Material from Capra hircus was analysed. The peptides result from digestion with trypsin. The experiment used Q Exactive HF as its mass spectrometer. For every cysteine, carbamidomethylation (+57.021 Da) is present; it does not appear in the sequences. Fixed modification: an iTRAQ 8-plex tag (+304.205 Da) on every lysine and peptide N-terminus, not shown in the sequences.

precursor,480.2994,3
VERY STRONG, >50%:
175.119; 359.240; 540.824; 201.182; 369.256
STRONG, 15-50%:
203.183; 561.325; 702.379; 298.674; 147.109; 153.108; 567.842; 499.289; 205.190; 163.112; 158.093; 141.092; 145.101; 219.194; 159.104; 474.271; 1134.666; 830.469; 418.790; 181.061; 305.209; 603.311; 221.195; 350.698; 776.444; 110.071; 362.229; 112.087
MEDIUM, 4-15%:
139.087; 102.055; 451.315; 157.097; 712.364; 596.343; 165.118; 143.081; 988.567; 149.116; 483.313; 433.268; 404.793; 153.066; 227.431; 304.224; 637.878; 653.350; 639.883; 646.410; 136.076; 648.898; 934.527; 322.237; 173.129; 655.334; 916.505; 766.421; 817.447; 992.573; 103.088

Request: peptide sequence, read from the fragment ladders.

The precursor appears at m/z 480.2994 with charge 3+; its neutral mass is 1437.876 Da.

Take water plus a proton (19.018) as the start and read the y series from the C-terminus:
y1 175.119: +156.101 = R
y3 359.240: +184.121 = a gap, perhaps A + L/I
y4 474.271: +115.031 = D
y5 603.311: +129.040 = E
y6 702.379: +99.068 = V
The last y ion falls 736.50 short of MH+, which corresponds to K(+304.21) with the terminal +304.21

Putting the steps together: KVED<184.121>R. This is not a full sequence.

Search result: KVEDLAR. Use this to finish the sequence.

LA accounts for the 184.121 gap (calc. 184.121).
Whole peptide: calculated 1437.876 Da, measured 1437.876.

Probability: 0.95
Matched peaks:
ion	m/z
imm E	102.055
imm R-NH3	112.087
y1-NH3	158.093
y1	175.119
y3	359.240
b1 2+	369.256
b2 2+	418.790
y4	474.271
b3 2+	483.313
b4 2+	540.824
y5	603.311
y6	702.379